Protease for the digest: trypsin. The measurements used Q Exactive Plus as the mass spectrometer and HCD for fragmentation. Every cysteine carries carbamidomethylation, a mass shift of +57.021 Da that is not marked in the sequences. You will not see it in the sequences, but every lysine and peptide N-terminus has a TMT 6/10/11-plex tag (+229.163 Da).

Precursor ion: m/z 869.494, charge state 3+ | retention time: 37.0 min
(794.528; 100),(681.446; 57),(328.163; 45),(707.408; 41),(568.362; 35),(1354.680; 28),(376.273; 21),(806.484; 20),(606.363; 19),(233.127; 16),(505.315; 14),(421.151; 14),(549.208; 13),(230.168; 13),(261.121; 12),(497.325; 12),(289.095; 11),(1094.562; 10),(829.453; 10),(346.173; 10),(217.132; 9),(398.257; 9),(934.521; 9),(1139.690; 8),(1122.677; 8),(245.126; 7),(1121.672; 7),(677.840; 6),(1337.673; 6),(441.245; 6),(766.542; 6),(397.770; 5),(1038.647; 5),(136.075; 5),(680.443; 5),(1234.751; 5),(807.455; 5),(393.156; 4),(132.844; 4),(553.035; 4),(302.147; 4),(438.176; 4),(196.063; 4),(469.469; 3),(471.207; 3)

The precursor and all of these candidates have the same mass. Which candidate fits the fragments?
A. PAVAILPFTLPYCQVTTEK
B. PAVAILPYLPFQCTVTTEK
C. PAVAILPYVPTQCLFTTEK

The answer is PAVAILPFTLPYCQVTTEK, option A. b and y ions matched: 15 for A, 10 for B and 9 for C.

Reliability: 0.99
Identified fragments:
376.273,y1
505.315,y2
606.363,y3
707.408,y4
806.484,y5
1094.562,y7
1354.680,y9
677.840,y9++
398.257,b2
497.325,b3
568.362,b4
681.446,b5
794.528,b6
1038.647,b8
1139.690,b9
217.132,internal PF-CO
233.127,internal PY-CO
245.126,internal PF
261.121,internal PY
289.095,internal CQ
328.163,internal PFT-H2O
346.173,internal PFT
421.151,internal PYC
549.208,internal PYCQ
136.075,imm Y
230.168,intact tag